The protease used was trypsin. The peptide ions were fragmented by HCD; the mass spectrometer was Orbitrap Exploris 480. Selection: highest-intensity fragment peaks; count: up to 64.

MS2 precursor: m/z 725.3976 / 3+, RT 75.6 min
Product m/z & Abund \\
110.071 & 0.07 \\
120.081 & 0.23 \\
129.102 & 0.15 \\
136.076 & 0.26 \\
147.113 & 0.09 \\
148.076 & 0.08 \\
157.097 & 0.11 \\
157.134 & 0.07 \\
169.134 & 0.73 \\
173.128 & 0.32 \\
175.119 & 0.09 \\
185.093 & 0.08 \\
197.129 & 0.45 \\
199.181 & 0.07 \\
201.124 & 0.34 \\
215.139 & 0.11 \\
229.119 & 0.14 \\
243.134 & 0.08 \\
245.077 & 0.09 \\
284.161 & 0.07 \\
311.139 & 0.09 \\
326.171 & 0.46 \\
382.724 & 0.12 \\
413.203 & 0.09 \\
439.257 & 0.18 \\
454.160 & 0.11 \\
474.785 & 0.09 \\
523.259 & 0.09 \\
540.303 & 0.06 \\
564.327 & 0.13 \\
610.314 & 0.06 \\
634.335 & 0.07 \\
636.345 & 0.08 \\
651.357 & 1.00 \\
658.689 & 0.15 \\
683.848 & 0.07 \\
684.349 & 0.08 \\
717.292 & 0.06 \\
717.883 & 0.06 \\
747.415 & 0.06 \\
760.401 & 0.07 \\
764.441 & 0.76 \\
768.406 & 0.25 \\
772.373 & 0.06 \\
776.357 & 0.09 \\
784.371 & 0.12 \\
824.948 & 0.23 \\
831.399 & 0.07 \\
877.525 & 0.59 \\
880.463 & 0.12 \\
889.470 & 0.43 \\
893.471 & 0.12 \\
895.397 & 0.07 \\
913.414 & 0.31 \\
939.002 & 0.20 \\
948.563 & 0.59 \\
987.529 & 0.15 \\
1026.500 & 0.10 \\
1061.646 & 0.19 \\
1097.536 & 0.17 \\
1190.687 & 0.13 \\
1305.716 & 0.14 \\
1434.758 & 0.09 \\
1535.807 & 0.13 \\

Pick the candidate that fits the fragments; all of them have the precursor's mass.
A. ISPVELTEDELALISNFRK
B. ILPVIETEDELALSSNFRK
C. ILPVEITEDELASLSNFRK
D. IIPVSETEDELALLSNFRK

A - ISPVELTEDELALISNFRK.

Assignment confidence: almost certain
What each peak is: 651.357 is y5, 764.441 is y6, 169.134 is internal PV-CO, 877.525 is y7, 948.563 is y8, 326.171 is internal PVE, 197.129 is internal PV, 889.470 is y15²⁺, 201.124 is b2, 173.128 is a2, 768.406 is y13²⁺, 120.081 is immonium F, 824.948 is y14²⁺, 939.002 is y16²⁺, 1061.646 is y9, 439.257 is internal PVEL, 129.102 is y1-H2O, 987.529 is y17²⁺, 658.689 is y17³⁺, 1305.716 is y11, 229.119 is internal VE, 1535.807 is y13, 564.327 is y4, 1190.687 is y10, 880.463 is y15-H2O²⁺, 382.724 is y6²⁺, 215.139 is internal LT, 157.097 is internal SP-CO, 147.113 is y1, 245.077 is internal ED, 1434.758 is y12, 413.203 is internal SPVE, 474.785 is y8²⁺, 185.093 is internal SP, 243.134 is internal EL, 634.335 is y5-NH3, 284.161 is internal SPV, 717.883 is y12²⁺, 540.303 is internal PVELT, 747.415 is y6-NH3